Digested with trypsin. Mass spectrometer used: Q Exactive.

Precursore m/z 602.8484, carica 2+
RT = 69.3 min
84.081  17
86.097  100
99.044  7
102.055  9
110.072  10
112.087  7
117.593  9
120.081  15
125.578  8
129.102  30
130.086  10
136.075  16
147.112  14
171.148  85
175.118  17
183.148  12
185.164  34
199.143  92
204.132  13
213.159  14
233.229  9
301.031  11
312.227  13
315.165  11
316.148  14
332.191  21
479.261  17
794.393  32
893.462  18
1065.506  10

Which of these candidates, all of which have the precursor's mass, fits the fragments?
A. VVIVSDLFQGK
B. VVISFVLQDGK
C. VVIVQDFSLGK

It's A: VVIVSDLFQGK. Matched b and y ions stand at 8 for A, 5 for B and 6 for C.

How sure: secure
Fragment matches: imm(K-NH3) = 84.081 | imm(L/I) = 86.097 | imm(F) = 120.081 | y1-H2O = 129.102 | y1-NH3 = 130.086 | y1 = 147.112 | a2 = 171.148 | internal VI-CO = 185.164 | b2 = 199.143 | y2 = 204.132 | internal VI = 213.159 | b3 = 312.227 | y3-NH3 = 315.165 | internal SDL = 316.148 | y3 = 332.191 | y4 = 479.261 | y7 = 794.393 | y8 = 893.462